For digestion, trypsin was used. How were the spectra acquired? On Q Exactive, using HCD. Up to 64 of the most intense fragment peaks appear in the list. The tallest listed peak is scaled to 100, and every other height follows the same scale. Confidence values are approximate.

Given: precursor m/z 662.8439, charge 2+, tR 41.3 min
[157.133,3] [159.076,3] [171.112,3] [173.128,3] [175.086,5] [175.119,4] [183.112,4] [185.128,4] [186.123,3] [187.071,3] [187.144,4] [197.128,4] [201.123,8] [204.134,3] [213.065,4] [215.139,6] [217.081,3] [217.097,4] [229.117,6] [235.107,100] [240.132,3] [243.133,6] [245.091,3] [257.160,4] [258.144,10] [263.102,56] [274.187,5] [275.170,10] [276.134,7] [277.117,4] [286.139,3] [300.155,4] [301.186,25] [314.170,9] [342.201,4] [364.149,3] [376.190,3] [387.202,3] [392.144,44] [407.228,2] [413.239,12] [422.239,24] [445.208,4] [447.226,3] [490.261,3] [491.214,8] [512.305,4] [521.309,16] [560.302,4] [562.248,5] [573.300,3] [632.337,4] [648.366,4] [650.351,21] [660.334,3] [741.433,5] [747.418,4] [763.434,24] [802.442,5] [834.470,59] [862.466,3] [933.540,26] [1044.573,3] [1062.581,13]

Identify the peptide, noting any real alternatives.
DFEVAIEVFQK
How sure: 0.99
Not ruled out: none

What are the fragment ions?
{"157.133": "int(AI-CO)", "171.112": "int(VA)", "185.128": "int(AI)", "201.123": "int(EV-CO)", "215.139": "int(IE-CO)", "229.117": "int(EV)", "235.107": "a2", "243.133": "int(IE)", "245.091": "b2-H2O", "257.160": "y2-H2O", "258.144": "y2-NH3", "263.102": "b2", "275.170": "y2", "276.134": "int(FQ)", "277.117": "int(FE)", "300.155": "int(EVA)", "314.170": "int(AIE)", "342.201": "int(IEV)", "364.149": "a3", "392.144": "b3", "413.239": "int(EVAI)", "422.239": "y3", "447.226": "int(FEVA)", "491.214": "b4", "521.309": "y4", "562.248": "b5", "632.337": "y5-H2O", "650.351": "y5", "763.434": "y6", "834.470": "y7", "933.540": "y8", "1044.573": "y9-H2O", "1062.581": "y9"}

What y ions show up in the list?
y2, y3, y4, y5, y6, y7, y8 and y9.

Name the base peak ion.
You are looking at a2 at m/z 235.107, which corresponds to the first 2 residues (DF), charge 1+, minus CO.

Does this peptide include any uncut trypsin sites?
None.